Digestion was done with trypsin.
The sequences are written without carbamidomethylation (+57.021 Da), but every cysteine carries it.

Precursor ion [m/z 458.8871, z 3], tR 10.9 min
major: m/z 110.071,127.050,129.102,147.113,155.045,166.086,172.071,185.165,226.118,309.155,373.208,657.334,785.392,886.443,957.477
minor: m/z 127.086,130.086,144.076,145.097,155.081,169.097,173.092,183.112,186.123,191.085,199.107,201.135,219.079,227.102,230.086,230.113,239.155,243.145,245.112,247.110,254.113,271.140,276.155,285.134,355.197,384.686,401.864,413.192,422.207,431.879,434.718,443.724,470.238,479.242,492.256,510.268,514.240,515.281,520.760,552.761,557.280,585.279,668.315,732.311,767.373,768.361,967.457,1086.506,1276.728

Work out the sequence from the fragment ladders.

The precursor m/z of 458.8871 at charge 3+ translates to a neutral mass of 1373.639 Da.

y ions read from the C-terminal end; the starting point is water plus a proton (19.018):
y1 147.113: +128.095 = K
y2 276.155: +129.042 = E
y3 373.208: +97.053 = P
y4 510.268: +137.060 = H
y5 657.334: +147.066 = F
y6 785.392: +128.058 = Q
y7 886.443: +101.051 = T
y8 957.477: +71.034 = A
Gap from the last y ion to MH+: 417.17 = a gap of unknown composition

In the b series, reading runs from the N-terminus and begins at a proton (1.007):
b2 172.071: +171.064 = a gap that fits G + N (order open)
b3 271.140: +99.069 = V

Given the precursor mass, the b ion at 271.140 and the y ion at 957.477 break bonds that are 147.04 apart: M(+15.99)

From these steps alone: (171.064 Da)VM(ox)ATQFHPEK.

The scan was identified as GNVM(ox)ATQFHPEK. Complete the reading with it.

The gap of 171.064 is GN, calculated 171.064.
Whole peptide: calculated 1373.640 Da, measured 1373.639.

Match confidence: 99%
Peak annotations: imm. H (110.071), y1-H2O (129.102), y1-NH3 (130.086), a2 (144.076), int. AT-CO (145.097), y1 (147.113), b2-NH3 (155.045), int. AT-H2O (155.081), b2 (172.071), int. AT (173.092), int. M(ox)A-CO (191.085), int. PE-CO (199.107), int. M(ox)A (219.079), int. PE (227.102), int. TQ (230.113), a3 (243.145), int. VM(ox) (247.110), b3-NH3 (254.113), b3 (271.140), y2 (276.155), int. FH (285.134), y3-H2O (355.197), y3 (373.208), y6-NH3++ (384.686), y10+++ (401.864), int. QFH (413.192), y7-H2O++ (434.718), y7++ (443.724), y8-H2O++ (470.238), y8++ (479.242), y4-H2O (492.256), y4 (510.268), int. TQFH (514.240), y9-CH4SO++ (520.760), y9++ (552.761), y5 (657.334), y6-NH3 (768.361), y6 (785.392), y7 (886.443), y8 (957.477), y9-H2O (1086.506)